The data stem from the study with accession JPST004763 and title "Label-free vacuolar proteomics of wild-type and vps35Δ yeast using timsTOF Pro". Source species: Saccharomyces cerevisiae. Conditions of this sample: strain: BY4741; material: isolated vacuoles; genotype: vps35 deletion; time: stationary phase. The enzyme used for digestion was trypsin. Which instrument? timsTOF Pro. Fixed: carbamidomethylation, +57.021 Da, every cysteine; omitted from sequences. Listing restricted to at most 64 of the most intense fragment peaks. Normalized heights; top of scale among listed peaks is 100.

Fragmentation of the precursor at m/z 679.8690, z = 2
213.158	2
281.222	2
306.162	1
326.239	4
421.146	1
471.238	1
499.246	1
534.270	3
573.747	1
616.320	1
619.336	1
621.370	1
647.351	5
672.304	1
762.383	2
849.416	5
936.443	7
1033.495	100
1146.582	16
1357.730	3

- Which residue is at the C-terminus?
  That is arginine (R).

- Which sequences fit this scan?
  VLIPSSDIEVMR
Probability: 0.99
Could also be: none in contention

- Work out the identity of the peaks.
  213.158 b2, 306.162 y2, 326.239 b3, 534.270 y4, 647.351 y5, 762.383 y6, 849.416 y7, 936.443 y8, 1033.495 y9, 1146.582 y10

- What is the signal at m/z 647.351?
  m/z 647.351 represents y5, namely the last 5 residues (IEVMR), charge 1+.